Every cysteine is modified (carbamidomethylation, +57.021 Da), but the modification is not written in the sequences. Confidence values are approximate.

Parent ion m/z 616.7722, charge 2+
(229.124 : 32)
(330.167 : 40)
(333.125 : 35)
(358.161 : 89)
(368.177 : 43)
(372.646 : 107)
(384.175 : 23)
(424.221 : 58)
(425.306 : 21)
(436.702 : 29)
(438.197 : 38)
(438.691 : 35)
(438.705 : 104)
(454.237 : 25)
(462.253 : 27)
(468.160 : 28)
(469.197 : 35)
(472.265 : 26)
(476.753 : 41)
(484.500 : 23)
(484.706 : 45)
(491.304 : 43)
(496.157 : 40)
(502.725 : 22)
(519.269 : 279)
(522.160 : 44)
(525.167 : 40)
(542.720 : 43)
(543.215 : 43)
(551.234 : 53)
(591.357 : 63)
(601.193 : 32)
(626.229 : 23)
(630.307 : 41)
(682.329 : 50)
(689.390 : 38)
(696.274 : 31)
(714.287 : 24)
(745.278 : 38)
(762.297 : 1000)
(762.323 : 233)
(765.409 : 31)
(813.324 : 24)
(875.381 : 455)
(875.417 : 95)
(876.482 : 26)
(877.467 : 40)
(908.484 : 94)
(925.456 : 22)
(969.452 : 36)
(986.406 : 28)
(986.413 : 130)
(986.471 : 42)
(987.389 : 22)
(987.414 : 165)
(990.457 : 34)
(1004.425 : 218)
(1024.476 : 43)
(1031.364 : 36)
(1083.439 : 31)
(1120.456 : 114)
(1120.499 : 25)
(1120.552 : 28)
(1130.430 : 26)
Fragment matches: 462.253 (y3 +TWR) | 519.269 (y4 +G) | 762.297 (y5 +Y(+79.97)) | 875.381 (y6 +L) | 438.197 (y6^2) | 1004.425 (y7 +E) | 502.725 (y7^2) | 358.161 (b3 +LDE) | 714.287 (b5 +LY(+79.97)) | 745.278 (y5-NH3) | 372.646 (y5-H2O^2) | 986.413 (y7-H2O) | 987.389 (y7-NH3) | 551.234 (y8-H2O^2) | 696.274 (b5-H2O) | 330.167 (a3) | 601.193 (int DELY(+79.97))
Interpretation: LDELY(+79.97)GTWR 99%
Formula: C53H78N13O19P | Error: +1.9 ppm | Explained intensity: 54% | Bonds covered: 5 of 8 | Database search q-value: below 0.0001 | Source protein: Large ribosomal subunit protein uL4 (RPL4, P36578) | Position in protein: 260-268 | Protein's organism: Homo sapiens | Observed mass: 1231.530 Da

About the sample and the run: The sample material stems from Homo sapiens. Recorded for this sample: strain: HEK293T; material: cell lysate; extract: TiO2 phosphopeptide enrichment. Proteins were subjected to digestion with trypsin.